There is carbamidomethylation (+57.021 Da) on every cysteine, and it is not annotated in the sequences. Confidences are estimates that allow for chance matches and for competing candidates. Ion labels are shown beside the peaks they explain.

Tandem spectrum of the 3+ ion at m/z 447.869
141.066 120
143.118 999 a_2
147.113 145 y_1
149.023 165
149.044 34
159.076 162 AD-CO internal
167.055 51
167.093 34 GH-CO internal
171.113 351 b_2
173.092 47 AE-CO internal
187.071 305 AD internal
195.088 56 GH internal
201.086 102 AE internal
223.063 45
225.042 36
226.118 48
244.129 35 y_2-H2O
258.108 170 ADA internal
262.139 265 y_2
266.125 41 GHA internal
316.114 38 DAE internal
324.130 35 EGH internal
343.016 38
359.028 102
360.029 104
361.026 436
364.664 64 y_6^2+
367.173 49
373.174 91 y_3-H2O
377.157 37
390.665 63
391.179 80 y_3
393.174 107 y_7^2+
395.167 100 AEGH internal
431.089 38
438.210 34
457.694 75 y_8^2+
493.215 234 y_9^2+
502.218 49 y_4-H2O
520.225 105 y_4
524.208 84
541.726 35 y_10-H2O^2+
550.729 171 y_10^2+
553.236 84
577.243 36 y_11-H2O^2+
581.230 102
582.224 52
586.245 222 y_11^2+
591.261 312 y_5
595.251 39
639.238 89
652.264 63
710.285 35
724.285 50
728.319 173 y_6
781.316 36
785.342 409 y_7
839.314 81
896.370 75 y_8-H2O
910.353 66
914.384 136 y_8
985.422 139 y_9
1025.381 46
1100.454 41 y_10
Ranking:
1. AVADAEGHAEEDK (near certain, 99%)
Modifications: none; Calculated monoisotopic mass: 1340.5844 Da; Share of listed intensity explained: 71%; Bond coverage: 11 of 12; From protein: Chaperone protein DnaK (dnaK, Q6MNF8); Residues: 507-519

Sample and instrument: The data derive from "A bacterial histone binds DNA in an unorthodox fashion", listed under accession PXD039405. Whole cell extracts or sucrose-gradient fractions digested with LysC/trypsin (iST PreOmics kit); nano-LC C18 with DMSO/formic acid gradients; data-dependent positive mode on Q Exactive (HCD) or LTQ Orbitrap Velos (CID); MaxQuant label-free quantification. Experimental condition: organism: Bdellovibrio bacteriovorus; material: cells; extract: whole cell extract; method: Q Exactive, HCD, 120 min gradient. The digesting enzyme was trypsin. Fragmentation type: HCD.